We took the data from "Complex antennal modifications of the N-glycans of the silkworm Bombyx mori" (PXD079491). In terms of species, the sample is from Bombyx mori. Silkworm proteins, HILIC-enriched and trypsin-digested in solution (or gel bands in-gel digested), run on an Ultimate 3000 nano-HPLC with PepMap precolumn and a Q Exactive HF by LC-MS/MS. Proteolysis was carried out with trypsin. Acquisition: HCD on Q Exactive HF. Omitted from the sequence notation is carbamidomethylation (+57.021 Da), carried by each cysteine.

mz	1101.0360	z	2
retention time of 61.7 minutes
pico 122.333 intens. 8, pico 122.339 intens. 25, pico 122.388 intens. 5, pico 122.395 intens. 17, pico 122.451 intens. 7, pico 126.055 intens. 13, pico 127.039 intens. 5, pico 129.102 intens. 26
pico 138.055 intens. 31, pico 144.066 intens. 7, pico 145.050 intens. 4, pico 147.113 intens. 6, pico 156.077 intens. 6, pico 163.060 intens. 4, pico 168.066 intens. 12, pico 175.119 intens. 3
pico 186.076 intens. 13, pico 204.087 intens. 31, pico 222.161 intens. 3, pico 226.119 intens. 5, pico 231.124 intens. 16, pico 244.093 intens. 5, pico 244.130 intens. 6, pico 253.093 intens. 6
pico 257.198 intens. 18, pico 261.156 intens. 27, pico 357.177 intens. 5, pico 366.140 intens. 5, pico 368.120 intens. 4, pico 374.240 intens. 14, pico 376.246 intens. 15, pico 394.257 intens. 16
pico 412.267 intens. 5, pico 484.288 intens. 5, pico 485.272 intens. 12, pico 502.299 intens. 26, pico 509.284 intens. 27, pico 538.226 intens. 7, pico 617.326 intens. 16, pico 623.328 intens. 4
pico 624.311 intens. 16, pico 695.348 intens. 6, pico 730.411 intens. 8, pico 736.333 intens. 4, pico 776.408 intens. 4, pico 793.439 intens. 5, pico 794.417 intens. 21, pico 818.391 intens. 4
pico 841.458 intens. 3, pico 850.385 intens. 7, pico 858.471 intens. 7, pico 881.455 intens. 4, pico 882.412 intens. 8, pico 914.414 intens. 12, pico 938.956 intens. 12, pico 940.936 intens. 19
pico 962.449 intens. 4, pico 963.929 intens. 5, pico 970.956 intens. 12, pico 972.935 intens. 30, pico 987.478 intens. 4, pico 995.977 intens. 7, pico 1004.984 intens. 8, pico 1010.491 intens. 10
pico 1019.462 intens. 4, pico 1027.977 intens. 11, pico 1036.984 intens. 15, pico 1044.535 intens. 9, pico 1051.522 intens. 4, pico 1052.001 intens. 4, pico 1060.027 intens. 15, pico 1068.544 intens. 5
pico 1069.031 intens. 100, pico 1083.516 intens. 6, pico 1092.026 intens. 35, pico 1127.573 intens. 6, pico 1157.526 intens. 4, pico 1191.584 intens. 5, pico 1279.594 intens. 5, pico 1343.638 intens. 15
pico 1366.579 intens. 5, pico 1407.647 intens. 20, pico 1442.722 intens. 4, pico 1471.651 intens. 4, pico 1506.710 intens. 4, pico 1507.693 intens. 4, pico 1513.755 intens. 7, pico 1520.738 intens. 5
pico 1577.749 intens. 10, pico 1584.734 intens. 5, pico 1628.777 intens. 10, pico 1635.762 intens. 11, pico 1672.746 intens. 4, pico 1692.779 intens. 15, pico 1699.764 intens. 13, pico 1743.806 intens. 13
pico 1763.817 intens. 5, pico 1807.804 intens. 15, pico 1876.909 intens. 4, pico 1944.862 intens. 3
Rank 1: KKHN[Deamidated]DAVSEM[Oxidation]GEQLDQLNK
Probability correct: 99%
Modifications: deamidation on N4 and oxidation on M10
Molecular formula: C90H149N27O35S
Calculated mass: 2200.0430 Da
Error: +6.6 ppm
Precursor neutral mass: 2200.057 Da
Annotated peaks: 129.102 [y(1)-18] | 147.113 [y(1)] | 244.093 [internal-DQ] | 244.130 [y(2)-17] | 253.093 [internal-HN[Deamidated]] | 257.198 [b(2)] | 261.156 [y(2)] | 357.177 [internal-QLD] | 368.120 [internal-HN[Deamidated]D] | 374.240 [y(3)] | 376.246 [b(3)-18] | 394.257 [b(3)] | 484.288 [y(4)-18] | 485.272 [y(4)-17] | 502.299 [y(4)] | 509.284 [b(4)] | 617.326 [y(5)] | 624.311 [b(5)] | 695.348 [b(6)] | 730.411 [y(6)] | 736.333 [b(13)(2+)] | 776.408 [b(7)-18] | 794.417 [b(7)] | 850.385 [b(15)(2+)] | 858.471 [y(7)] | 881.455 [b(8)] | 914.414 [b(16)(2+)] | 940.936 [y(17)-64(2+)] | 962.449 [b(17)-17(2+)] | 963.929 [y(17)-18(2+)] | 970.956 [b(17)(2+)] | 972.935 [y(17)(2+)] | 1004.984 [y(18)-64(2+)] | 1010.491 [b(9)] | 1019.462 [b(18)-17(2+)] | 1027.977 [b(18)(2+)] | 1036.984 [y(18)(2+)] | 1044.535 [y(9)] | 1069.031 [precursor-64(2+)] | 1092.026 [precursor-18(2+)] | 1127.573 [y(10)-64] | 1157.526 [b(10)] | 1279.594 [b(12)-64] | 1343.638 [y(12)-64] | 1407.647 [y(12)] | 1442.722 [y(13)-64] | 1471.651 [b(13)] | 1506.710 [y(13)] | 1513.755 [y(14)-64] | 1520.738 [b(14)-64] | 1577.749 [y(14)] | 1584.734 [b(14)] | 1628.777 [y(15)-64] | 1635.762 [b(15)-64] | 1692.779 [y(15)] | 1699.764 [b(15)] | 1743.806 [y(16)-64] | 1763.817 [b(16)-64] | 1807.804 [y(16)] | 1876.909 [b(17)-64] | 1944.862 [y(17)]